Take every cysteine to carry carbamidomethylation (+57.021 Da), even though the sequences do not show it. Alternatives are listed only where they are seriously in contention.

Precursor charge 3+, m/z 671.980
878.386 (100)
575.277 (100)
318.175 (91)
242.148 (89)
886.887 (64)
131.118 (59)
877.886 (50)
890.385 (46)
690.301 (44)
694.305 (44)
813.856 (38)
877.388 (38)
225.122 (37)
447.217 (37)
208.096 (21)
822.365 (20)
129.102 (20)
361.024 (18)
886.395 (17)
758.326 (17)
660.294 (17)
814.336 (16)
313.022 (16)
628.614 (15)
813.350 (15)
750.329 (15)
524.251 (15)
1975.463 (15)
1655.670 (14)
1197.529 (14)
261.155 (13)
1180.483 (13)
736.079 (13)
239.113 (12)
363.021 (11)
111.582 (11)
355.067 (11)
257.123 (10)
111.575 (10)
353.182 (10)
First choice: LQQQQRPEDAEDGAEGGGK as its M+1 isotope - fairly confident
Modified residues: none
Theoretical neutral mass: 2011.9195 Da
Intensity explained: 69%
Backbone bonds with an ion: 10 of 18
Source protein: RNA cytosine C(5)-methyltransferase NSUN2 (NSUN2, Q08J23)
Residues: 10-28
Neutral mass: 2012.918 Da (M+1 peak)
Identified fragments: 129.102 (y1-H2O), 225.122 (b2-NH3), 242.148 (b2), 257.123 (internal QQ), 261.155 (y3), 318.175 (y4), 353.182 (b3-NH3), 447.217 (y5), 575.277 (y7), 690.301 (y8), 694.305 (y14++), 758.326 (y15++), 813.350 (y16-H2O++), 813.856 (y16-NH3++), 822.365 (y16++), 877.388 (y17-H2O++), 877.886 (y17-NH3++), 878.386 (y17-NH3++ isotope), 886.395 (y17++), 890.385 (y10)

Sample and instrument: organism=Homo sapiens. Proteins were subjected to digestion with trypsin. How were the ions fragmented? By HCD.